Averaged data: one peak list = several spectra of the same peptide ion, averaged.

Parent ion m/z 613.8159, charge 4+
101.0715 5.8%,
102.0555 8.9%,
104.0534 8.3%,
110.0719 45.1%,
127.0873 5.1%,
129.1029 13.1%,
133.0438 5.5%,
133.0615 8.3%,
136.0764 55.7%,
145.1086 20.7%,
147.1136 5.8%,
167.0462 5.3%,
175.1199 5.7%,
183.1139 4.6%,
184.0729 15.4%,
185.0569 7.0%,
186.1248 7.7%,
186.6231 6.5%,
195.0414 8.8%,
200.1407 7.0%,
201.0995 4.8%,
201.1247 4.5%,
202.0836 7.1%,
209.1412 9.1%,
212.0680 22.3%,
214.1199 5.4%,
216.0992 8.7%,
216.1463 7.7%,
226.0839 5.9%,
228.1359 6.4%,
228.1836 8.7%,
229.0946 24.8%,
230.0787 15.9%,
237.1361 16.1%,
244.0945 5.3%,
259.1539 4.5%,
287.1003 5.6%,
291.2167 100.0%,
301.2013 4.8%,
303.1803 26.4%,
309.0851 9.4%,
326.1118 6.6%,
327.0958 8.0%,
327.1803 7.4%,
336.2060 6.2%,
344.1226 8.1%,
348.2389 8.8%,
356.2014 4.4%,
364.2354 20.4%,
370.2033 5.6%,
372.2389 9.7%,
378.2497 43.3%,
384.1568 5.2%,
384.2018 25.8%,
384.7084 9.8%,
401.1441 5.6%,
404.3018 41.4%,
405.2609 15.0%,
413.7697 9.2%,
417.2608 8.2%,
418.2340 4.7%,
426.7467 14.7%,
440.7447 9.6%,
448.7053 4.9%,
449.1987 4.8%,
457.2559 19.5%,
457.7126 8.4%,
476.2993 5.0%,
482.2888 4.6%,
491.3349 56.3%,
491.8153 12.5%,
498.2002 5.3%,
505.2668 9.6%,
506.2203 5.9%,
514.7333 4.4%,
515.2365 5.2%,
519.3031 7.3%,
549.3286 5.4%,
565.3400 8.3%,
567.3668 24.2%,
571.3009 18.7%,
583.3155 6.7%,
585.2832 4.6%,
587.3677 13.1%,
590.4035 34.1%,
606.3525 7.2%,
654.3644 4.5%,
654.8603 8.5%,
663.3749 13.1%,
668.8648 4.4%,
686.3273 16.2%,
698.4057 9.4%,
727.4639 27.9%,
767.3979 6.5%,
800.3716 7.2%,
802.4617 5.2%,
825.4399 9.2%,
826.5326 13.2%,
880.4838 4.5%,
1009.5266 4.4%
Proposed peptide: [iTRAQ4plex]-ASPGNDNNNVNNDGVVHVLSK[iTRAQ4plex]
ID confidence: near certain
Mods: an iTRAQ 4-plex tag on the N-terminus and an iTRAQ 4-plex tag on K21
Molecular formula: C96[13C]6H166N32[15N]2O36
Calculated mass: 2451.2346 Da
Intensity explained: 55%
Cleavages seen: 16 of 20
Peak assignments: 291.2167 y1 | 378.2497 y2 | 491.3349 y3 | 590.4035 y4 | 727.4639 y5 | 364.2354 y5++ | 826.5326 y6 | 413.7697 y6++ | 491.8153 y8++ | 549.3286 y9++ | 606.3525 y10++ | 663.3749 y11++ | 216.1463 b1 | 303.1803 b2 | 457.2559 b4 | 571.3009 b5 | 686.3273 b6 | 800.3716 b7 | 405.2609 y6-NH3++ | 654.3644 y11-H2O++ | 654.8603 y11-NH3++ | 372.2389 a3 | 183.1139 internal LS-H2O | 186.1248 internal NV-CO | 201.0995 internal NN-CO | 201.1247 internal LS | 202.0836 internal ND-CO | 209.1412 internal VH-CO | 214.1199 internal NV | 229.0946 internal NN | 230.0787 internal ND | 237.1361 internal VH | 287.1003 internal GND | 336.2060 internal VVH | 344.1226 internal NDN | 384.1568 internal PGND | 401.1441 internal GNDN | 498.2002 internal PGNDN | 110.0719 imm(H) | 145.1086 tag ion

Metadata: The biological material was derived from Plasmodium falciparum. How were the ions fragmented? By HCD.